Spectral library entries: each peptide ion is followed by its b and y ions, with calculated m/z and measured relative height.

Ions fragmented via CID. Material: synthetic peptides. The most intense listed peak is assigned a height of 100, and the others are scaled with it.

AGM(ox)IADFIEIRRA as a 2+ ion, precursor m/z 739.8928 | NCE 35
m=246.156;h=2 y2
m=276.101;h=2 b3
m=389.185;h=1 b4
m=452.772;h=100 y7++
m=460.222;h=2 b5
m=510.285;h=5 y8++
m=515.341;h=16 y4
m=545.804;h=2 y9++
m=575.249;h=8 b6
m=602.346;h=3 y10++
m=644.384;h=6 y5
m=675.864;h=2 y11++
m=695.369;h=11 b12++
m=704.374;h=15 y12++
m=722.318;h=13 b7
m=757.468;h=2 y6
m=835.402;h=2 b8
m=904.536;h=37 y7
m=964.444;h=5 b9
m=1019.563;h=2 y8
m=1233.630;h=1 b11

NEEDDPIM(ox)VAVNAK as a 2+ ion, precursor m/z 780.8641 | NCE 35
m=244.093;h=12 b2
m=332.193;h=25 y3
m=373.135;h=17 b3
m=431.261;h=27 y4
m=479.773;h=4 y9++
m=488.162;h=14 b4
m=502.298;h=62 y5
m=537.287;h=2 y10++
m=601.367;h=26 y6
m=603.189;h=44 b5
m=659.321;h=15 y12++
m=700.242;h=3 b6
m=723.843;h=8 y13++
m=748.402;h=51 y7
m=813.326;h=15 b7
m=861.486;h=5 y8
m=958.539;h=100 y9
m=960.362;h=16 b8
m=1059.430;h=35 b9
m=1073.566;h=44 y10
m=1130.467;h=20 b10
m=1188.593;h=51 y11
m=1229.535;h=39 b11
m=1317.635;h=43 y12
m=1343.578;h=9 b12
m=1414.615;h=7 b13

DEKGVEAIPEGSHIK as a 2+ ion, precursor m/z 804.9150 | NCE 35
m=373.172;h=2 b3
m=397.256;h=2 y3
m=430.193;h=3 b4
m=470.243;h=2 b9++
m=484.288;h=2 y4
m=529.262;h=9 b5
m=541.309;h=7 y5
m=618.833;h=1 y12++
m=658.304;h=8 b6
m=670.352;h=2 y6
m=675.320;h=6 b13++
m=682.880;h=26 y13++
m=729.341;h=8 b7
m=731.862;h=7 b14++
m=747.402;h=37 y14++
m=767.405;h=100 y7
m=842.425;h=33 b8
m=880.489;h=17 y8
m=951.526;h=19 y9
m=1068.521;h=4 b10
m=1080.568;h=25 y10
m=1179.637;h=5 y11
m=1236.658;h=17 y12
m=1349.633;h=2 b13

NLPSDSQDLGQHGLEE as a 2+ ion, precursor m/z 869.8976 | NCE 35
m=731.850;h=2 b14++
m=756.334;h=100 y14++
m=769.348;h=6 y7
m=796.371;h=6 b15++
m=812.876;h=3 y15++
m=857.364;h=1 b8
m=882.432;h=3 y8
m=970.448;h=1 b9
m=997.458;h=2 y9
m=1212.549;h=3 y11
m=1511.661;h=6 y14

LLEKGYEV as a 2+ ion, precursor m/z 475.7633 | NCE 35
m=227.175;h=35 b2
m=247.129;h=3 y2
m=352.703;h=1 b6++
m=356.218;h=4 b3
m=410.192;h=2 y3
m=417.224;h=31 b7++
m=419.221;h=3 y7++
m=467.214;h=16 y4
m=484.313;h=1 b4
m=595.309;h=9 y5
m=704.398;h=13 b6
m=724.351;h=100 y6
m=833.440;h=65 b7
m=837.435;h=8 y7

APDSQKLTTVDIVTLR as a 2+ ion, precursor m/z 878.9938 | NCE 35
m=284.124;h=3 b3
m=288.203;h=1 y2
m=371.156;h=3 b4
m=389.251;h=7 y3
m=488.319;h=9 y4
m=499.215;h=15 b5
m=509.301;h=2 y9++
m=601.403;h=51 y5
m=627.310;h=18 b6
m=629.890;h=16 y11++
m=684.872;h=7 b13++
m=693.919;h=4 y12++
m=716.430;h=30 y6
m=735.396;h=3 b14++
m=737.435;h=44 y13++
m=740.394;h=22 b7
m=791.938;h=4 b15++
m=794.949;h=36 y14++
m=815.499;h=27 y7
m=841.441;h=13 b8
m=843.475;h=24 y15++
m=916.546;h=36 y8
m=942.489;h=7 b9
m=1017.594;h=100 y9
m=1041.557;h=18 b10
m=1130.678;h=88 y10
m=1156.584;h=28 b11
m=1258.773;h=32 y11
m=1269.668;h=7 b12
m=1368.737;h=7 b13
m=1386.832;h=3 y12
m=1473.864;h=3 y13
m=1582.869;h=5 b15
m=1588.891;h=4 y14

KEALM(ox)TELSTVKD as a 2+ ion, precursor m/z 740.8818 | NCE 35
m=258.145;h=5 b2
m=262.140;h=26 y2
m=329.182;h=4 b3
m=361.208;h=7 y3
m=410.199;h=2 b7++
m=442.266;h=8 b4
m=462.256;h=7 y4
m=466.742;h=4 b8++
m=510.258;h=2 b9++
m=549.288;h=18 y5
m=560.781;h=2 b10++
m=576.794;h=2 y10++
m=589.301;h=7 b5
m=610.316;h=2 b11++
m=662.372;h=21 y6
m=674.363;h=20 b12++
m=676.834;h=4 y12++
m=690.349;h=6 b6
m=791.415;h=8 y7
m=819.392;h=16 b7
m=892.462;h=23 y8
m=932.476;h=27 b8
m=1019.508;h=12 b9
m=1039.498;h=18 y9
m=1120.555;h=23 b10
m=1152.582;h=7 y10
m=1219.624;h=100 b11
m=1223.619;h=24 y11
m=1352.661;h=21 y12

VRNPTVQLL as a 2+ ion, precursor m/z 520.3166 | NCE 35
m=245.186;h=22 y2
m=256.177;h=2 b2
m=370.220;h=5 b3
m=373.245;h=13 y3
m=398.227;h=13 b7++
m=454.769;h=100 b8++
m=467.272;h=4 b4
m=470.782;h=4 y8++
m=472.313;h=3 y4
m=568.320;h=5 b5
m=667.389;h=27 b6
m=670.413;h=4 y6
m=784.456;h=3 y7
m=795.447;h=48 b7
m=908.531;h=9 b8

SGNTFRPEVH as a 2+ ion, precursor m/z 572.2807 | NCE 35
m=255.145;h=22 y2
m=259.104;h=1 b3
m=360.151;h=4 b4
m=380.690;h=1 b7++
m=384.188;h=3 y3
m=392.709;h=2 y6++
m=443.233;h=10 y7++
m=445.212;h=5 b8++
m=481.241;h=22 y4
m=494.746;h=6 b9++
m=500.254;h=22 y8++
m=507.220;h=4 b5
m=528.765;h=12 y9++
m=637.342;h=16 y5
m=663.321;h=27 b6
m=760.374;h=3 b7
m=784.410;h=21 y6
m=885.458;h=11 y7
m=889.416;h=62 b8
m=988.485;h=100 b9